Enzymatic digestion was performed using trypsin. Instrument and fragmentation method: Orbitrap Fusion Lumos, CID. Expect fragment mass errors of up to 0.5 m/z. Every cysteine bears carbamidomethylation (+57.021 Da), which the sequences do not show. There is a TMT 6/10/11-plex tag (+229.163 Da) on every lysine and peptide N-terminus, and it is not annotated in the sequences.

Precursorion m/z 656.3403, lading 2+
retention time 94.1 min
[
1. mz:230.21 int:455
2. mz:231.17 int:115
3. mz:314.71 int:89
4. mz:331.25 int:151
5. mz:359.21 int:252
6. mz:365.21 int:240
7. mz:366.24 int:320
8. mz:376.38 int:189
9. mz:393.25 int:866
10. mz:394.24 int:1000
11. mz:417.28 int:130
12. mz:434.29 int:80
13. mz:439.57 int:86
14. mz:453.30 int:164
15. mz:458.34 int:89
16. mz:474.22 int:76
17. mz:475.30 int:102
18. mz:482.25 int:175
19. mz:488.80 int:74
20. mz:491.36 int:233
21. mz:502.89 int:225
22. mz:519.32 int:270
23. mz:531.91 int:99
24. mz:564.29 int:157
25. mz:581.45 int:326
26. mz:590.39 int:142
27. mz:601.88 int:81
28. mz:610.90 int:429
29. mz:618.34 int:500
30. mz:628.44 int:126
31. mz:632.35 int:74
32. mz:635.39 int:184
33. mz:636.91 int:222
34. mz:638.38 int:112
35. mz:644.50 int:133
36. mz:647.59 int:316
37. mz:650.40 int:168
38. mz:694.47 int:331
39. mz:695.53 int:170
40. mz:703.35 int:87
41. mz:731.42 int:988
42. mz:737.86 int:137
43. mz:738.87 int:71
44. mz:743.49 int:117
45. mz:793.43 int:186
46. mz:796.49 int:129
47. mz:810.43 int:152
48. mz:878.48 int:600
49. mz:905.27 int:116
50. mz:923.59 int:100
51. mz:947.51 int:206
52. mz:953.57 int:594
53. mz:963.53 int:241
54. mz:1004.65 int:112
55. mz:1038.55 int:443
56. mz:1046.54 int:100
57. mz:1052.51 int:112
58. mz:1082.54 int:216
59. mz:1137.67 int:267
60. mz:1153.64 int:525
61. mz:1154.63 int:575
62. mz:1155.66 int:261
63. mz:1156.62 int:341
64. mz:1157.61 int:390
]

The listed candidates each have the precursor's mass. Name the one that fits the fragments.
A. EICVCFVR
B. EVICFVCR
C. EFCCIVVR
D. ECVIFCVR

D, i.e. ECVIFCVR. Matched b and y fragment ions: 7 for A, 8 for B, 4 for C and 12 for D.

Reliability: 0.99
Peaks accounted for: b(4)+ (731.42), b(5)+ (878.48), y(7)+ (953.57), b(3)+ (618.34), b(6)+ (1038.55), y(5)+ (694.47), y(4)+ (581.45), p-H2O++ (647.59), b(2)+ (519.32), b(7)+ (1137.67), b(1)+ (359.21), a(2)+ (491.36), y(6)+ (793.43), y(5)+ isotope (695.53), y(4)-NH3+ (564.29), a(1)+ (331.25), a(3)+ (590.39), y(3)-NH3+ (417.28), y(3)+ (434.29)